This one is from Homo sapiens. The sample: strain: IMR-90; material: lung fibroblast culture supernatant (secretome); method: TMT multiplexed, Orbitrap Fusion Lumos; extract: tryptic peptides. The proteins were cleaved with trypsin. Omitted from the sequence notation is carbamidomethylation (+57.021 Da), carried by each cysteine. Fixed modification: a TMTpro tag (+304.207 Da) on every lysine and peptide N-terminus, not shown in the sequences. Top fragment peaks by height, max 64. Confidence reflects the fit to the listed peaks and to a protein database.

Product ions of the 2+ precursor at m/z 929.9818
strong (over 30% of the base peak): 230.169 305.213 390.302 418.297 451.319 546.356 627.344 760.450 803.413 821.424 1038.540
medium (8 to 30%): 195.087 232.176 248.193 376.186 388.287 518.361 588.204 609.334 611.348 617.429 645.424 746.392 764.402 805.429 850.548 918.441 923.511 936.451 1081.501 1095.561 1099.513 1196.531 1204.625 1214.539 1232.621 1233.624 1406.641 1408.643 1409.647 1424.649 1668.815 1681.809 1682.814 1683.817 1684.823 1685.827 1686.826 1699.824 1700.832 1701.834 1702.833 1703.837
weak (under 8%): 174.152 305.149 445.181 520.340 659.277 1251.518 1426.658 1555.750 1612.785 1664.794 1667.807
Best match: IQVDYDGH(+15.99)CK, 90%
Mods: oxidation on H8; Molecular formula: C68[13C]14H129N17[15N]4O25S; Share of listed intensity explained: 59%; Protein's organism: Homo sapiens; Measured neutral mass: 1857.949 Da
Marked peaks: 451.319: y1+ | 611.348: y2+ | 764.402: y3+ | 821.424: y4+ | 936.451: y5+ | 1099.513: y6+ | 1214.539: y7+ | 418.297: b1+ | 546.356: b2+ | 645.424: b3+ | 760.450: b4+ | 923.511: b5+ | 1038.540: b6+ | 1095.561: b7+ | 1408.643: b9+ | 746.392: y3-H2O+ | 803.413: y4-H2O+ | 918.441: y5-H2O+ | 1081.501: y6-H2O+ | 1196.531: y7-H2O+ | 1424.649: y9-NH3+ | 390.302: a1+ | 518.361: a2+ | 617.429: a3+ | 305.213: intact tag | 1409.647: b9+ isotope